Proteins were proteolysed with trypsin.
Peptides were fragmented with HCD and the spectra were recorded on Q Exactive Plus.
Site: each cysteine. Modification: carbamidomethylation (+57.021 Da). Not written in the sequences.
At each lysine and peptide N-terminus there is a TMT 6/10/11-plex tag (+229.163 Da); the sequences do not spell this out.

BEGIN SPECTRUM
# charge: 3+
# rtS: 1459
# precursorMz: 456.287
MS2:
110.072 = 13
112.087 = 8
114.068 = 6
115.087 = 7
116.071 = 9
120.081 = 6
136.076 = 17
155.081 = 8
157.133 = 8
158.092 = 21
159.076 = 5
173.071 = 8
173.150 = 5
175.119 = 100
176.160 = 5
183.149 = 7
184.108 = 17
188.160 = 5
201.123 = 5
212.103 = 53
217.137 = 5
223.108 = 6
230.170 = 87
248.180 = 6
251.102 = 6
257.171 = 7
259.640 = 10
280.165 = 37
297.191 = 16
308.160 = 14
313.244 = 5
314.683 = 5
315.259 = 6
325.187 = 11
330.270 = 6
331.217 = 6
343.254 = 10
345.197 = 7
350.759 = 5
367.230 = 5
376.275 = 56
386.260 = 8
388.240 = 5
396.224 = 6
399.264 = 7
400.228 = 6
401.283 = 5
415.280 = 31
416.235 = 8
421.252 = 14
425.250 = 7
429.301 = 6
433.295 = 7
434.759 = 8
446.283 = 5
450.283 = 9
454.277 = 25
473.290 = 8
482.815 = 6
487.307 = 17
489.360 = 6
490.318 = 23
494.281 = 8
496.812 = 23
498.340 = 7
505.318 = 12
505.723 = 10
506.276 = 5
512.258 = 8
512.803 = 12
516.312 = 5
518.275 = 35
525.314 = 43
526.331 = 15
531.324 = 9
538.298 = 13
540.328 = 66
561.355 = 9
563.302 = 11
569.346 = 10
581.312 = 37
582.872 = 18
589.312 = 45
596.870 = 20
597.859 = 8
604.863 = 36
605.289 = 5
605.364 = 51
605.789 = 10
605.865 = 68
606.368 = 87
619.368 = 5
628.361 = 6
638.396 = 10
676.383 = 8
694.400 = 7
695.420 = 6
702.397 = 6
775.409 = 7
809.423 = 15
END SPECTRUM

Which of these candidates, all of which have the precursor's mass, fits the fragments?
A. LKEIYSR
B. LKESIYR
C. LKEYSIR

C. The b and y ion matches total 7 for A, 7 for B and 9 for C.

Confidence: 98%
Peaks accounted for: R-NH3 immonium at 112.09, Y immonium at 136.08, y(1)-NH3 at 158.09, y(1) at 175.12, cleaved tag at 230.17, a(1) at 315.26, b(1) at 343.25, b(2)++ at 350.76, b(3)++ at 415.28, p-H2O+++ at 450.28, b(4)++ at 496.81, y(6)++ at 512.80, b(5)-H2O++ at 531.32, y(4) at 538.30, b(5)++ at 540.33, b(6)++ at 596.87